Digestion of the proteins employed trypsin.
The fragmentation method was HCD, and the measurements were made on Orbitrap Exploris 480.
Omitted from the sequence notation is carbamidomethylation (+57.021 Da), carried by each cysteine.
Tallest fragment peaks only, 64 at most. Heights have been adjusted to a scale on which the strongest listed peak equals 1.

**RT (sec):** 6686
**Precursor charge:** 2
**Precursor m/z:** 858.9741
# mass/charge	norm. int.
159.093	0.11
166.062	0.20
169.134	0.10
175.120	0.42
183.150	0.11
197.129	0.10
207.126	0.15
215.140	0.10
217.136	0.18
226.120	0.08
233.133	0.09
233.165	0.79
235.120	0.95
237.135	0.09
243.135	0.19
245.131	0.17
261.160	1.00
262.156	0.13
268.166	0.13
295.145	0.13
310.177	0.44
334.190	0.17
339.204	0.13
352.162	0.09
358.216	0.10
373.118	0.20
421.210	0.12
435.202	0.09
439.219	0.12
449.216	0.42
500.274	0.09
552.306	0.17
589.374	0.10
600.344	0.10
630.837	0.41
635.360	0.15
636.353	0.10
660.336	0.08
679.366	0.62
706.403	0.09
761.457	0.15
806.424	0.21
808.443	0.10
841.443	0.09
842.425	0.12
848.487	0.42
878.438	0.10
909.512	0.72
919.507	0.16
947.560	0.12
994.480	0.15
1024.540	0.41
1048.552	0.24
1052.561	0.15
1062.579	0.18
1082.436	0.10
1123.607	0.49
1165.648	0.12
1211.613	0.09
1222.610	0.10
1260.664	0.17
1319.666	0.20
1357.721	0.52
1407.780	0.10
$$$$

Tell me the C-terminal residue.
Lysine, K.

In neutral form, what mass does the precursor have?
Mass (neutral) 1715.934 Da, computed as (m/z − 1.00728) × 2.

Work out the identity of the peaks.
169.134: internal VP-CO
197.129: internal VP
207.126: internal PH-CO
215.140: internal LE-CO
217.136: internal PF-CO
233.165: a2
235.120: internal PH
237.135: internal HV
243.135: internal LE
245.131: internal PF
261.160: b2
310.177: y2
334.190: internal VPH
352.162: internal HVD
358.216: internal PFI
421.210: y3-H2O
439.219: y3
449.216: internal PHVD
552.306: y4
600.344: internal PFILE
630.837: y10++
679.366: y11++
808.443: b7
909.512: y7
1024.540: y8
1052.561: b9
1123.607: y9
1165.648: b10
1260.664: y10
1357.721: y11
1407.780: b12

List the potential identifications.
FLVPHVDPFILEYK [0.99]
Probably co-isolated: MSSFGDFVALSDPCDVSTATIISR, 3+, precursor 859.40. Ions: y1 175.120, y7 761.457, y8 848.487, y9 947.560, y10 1062.579, y11 1222.610, y12 1319.666